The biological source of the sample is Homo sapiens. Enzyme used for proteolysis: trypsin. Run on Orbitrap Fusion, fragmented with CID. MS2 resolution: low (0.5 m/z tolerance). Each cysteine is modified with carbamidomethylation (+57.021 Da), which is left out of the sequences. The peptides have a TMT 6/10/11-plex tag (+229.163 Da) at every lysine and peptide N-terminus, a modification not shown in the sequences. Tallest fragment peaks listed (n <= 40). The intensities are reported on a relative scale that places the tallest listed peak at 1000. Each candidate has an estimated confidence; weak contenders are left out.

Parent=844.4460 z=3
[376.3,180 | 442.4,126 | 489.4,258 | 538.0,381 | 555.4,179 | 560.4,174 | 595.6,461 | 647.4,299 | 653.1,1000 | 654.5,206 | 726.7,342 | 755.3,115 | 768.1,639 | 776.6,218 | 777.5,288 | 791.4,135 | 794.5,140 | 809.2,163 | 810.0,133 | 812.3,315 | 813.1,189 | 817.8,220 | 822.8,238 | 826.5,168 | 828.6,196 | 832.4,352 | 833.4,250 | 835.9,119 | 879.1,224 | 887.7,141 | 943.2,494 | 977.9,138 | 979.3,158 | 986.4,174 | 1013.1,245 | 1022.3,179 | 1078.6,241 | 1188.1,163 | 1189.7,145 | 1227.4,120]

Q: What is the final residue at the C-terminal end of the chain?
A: It is lysine (K).

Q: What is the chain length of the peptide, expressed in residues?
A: The peptide is 16 residues long.

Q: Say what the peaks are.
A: y1 at 376.3, y2 at 489.4, y3 at 560.4, y4 at 647.4, y6 at 832.4, b5 2+ at 538.0, b6 at 1189.7, b6 2+ at 595.6, b7 2+ at 653.1, b8 2+ at 726.7, b11 2+ at 879.1, b12 2+ at 943.2, b13 2+ at 986.4, b14 2+ at 1022.3, b15 2+ at 1078.6, b3-NH3 at 828.6, b9-H2O 2+ at 768.1, b14-H2O 2+ at 1013.1

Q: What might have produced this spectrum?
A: KEENDDDFTFGQSALK (confidence 99%)